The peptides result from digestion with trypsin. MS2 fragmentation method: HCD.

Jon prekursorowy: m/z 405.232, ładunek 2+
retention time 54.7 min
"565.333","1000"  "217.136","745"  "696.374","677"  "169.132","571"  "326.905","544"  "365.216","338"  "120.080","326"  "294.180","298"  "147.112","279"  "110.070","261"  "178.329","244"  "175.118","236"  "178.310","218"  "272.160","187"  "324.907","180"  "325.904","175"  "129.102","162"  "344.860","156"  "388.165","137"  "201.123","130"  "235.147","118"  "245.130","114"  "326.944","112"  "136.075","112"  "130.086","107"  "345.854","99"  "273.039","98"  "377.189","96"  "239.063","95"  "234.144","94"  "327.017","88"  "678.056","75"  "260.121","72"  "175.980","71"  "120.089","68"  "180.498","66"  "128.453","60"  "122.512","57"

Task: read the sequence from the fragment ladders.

Charge 2+ and m/z 405.232 put the neutral mass of the precursor at 808.449 Da.

y ladder, starting at 19.018 for water plus a proton, read from the C-terminus:
y1 147.112: +128.094 = K
y2 294.180: +147.068 = F
y3 365.216: +71.036 = A
y5 565.333: +200.117 = a gap (could be L/I + S, or T + V, in either order)
y6 696.374: +131.041 = M
Gap from the last y ion to MH+: 113.08 = L/I

What the steps support is LM(200.117 Da)AFK; they leave the rest open. Leu and Ile weigh the same, so both are written L.

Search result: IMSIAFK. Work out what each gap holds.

200.117: SI, 200.116 by calculation
Peptide mass: 808.452 Da (calculated).

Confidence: 95%
Peak annotations: 120.080 is Imm-F, 129.102 is y1-H2O, 130.086 is y1-NH3, 147.112 is y1, 201.123 is internal SI, 217.136 is a2, 245.130 is b2, 272.160 is internal SIA, 294.180 is y2, 365.216 is y3, 565.333 is y5, 696.374 is y6